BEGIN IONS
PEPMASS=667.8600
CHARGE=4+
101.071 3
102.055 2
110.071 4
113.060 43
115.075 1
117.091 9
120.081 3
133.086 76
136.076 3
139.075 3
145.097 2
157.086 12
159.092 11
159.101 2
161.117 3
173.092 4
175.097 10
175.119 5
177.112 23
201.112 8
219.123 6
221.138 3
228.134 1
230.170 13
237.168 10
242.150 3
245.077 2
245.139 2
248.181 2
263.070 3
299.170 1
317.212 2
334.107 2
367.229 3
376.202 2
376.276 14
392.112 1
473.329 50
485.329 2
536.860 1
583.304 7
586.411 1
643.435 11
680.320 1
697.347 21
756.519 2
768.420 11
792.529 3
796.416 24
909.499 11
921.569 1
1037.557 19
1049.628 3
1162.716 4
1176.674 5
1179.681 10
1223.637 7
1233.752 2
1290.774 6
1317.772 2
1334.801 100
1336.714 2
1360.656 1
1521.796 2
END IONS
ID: [+229.1629]-HTDNVIQWLNAM[+15.9949]DEIGLPK[+229.1629]
Conf.: 99%
Chemical formula: C113[13C]8H192N28[15N]2O35S | Monoisotopic mass: 2667.4096 Da | Species: Homo sapiens | Measured neutral mass: 2667.411 Da | Order not fixed by the main ion series: T2-D3, N10-A11, M12-E14
Peak assignments: 473.329 [y(2)] | 796.416 [b(5)] | 697.347 [b(4)] | 1037.557 [b(7)] | 376.276 [y(1)] | 230.170 [whole tag] | 159.092 [imm. W] | 768.420 [a(5)] | 643.435 [y(4)] | 909.499 [b(6)] | 237.168 [y(2)++] | 1223.637 [b(8)] | 583.304 [b(3)] | 110.071 [imm. H] | 101.071 [imm. Q] | 367.229 [b(1)] | 102.055 [imm. E] | 334.107 [int. AM[+15.9949]D] | 1336.714 [b(9)] | 1521.796 [b(11)] | 756.519 [y(5)] | 680.320 [b(4)-NH3] | 299.170 [int. LNA] | 586.411 [y(3)] | 392.112 [int. M[+15.9949]DE]

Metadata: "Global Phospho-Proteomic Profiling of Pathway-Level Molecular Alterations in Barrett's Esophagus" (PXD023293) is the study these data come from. The sample material stems from Homo sapiens. The protease here was trypsin. The data come from Q Exactive HF-X. Charge deconvolution was applied to those fragments whose charge was readable.